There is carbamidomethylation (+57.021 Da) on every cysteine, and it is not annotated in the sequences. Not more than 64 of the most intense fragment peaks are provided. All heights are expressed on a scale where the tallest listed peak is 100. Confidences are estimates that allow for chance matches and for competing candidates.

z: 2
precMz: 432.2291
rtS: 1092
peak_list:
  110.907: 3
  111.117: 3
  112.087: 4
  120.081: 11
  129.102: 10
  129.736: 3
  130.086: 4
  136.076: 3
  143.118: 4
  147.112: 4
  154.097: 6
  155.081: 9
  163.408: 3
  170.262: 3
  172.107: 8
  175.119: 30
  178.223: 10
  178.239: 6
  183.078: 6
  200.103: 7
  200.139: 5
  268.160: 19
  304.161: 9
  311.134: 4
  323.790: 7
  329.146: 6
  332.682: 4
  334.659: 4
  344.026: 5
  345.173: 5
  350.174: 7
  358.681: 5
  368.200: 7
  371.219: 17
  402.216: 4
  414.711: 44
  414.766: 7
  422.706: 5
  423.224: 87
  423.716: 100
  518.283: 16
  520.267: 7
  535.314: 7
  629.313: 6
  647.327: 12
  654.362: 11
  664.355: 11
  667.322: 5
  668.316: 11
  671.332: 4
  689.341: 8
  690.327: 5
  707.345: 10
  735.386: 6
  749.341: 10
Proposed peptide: QAEFGRR
Probability: 80%
Next best: none found
Observed mass: 862.444 Da
Peak labels: immonium R-NH3 at 112.087, immonium F at 120.081, a2 at 172.107, y1 at 175.119, b2-NH3 at 183.078, b2 at 200.103, y4 2+ at 268.160, b3-H2O at 311.134, b3 at 329.146, y5 2+ at 332.682, b6 2+ at 345.173, y6 2+ at 368.200, y3-NH3 at 371.219, precursor-H2O 2+ at 423.224, precursor-NH3 2+ at 423.716, y4-NH3 at 518.283, y4 at 535.314, y5-NH3 at 647.327, y5 at 664.355, b6-H2O at 671.332, b6 at 689.341, y6 at 735.386

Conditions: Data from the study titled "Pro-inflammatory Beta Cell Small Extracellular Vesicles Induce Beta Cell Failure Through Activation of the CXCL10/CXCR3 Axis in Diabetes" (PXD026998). The sample originates from Mus musculus. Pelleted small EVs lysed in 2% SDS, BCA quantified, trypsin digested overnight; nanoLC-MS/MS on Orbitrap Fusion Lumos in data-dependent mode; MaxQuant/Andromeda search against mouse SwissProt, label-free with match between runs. Experimental condition: strain: MIN6; material: small extracellular vesicles from beta cells; treatment: pro-inflammatory cytokines. The digestion used trypsin. Instrument: Orbitrap Fusion Lumos, HCD.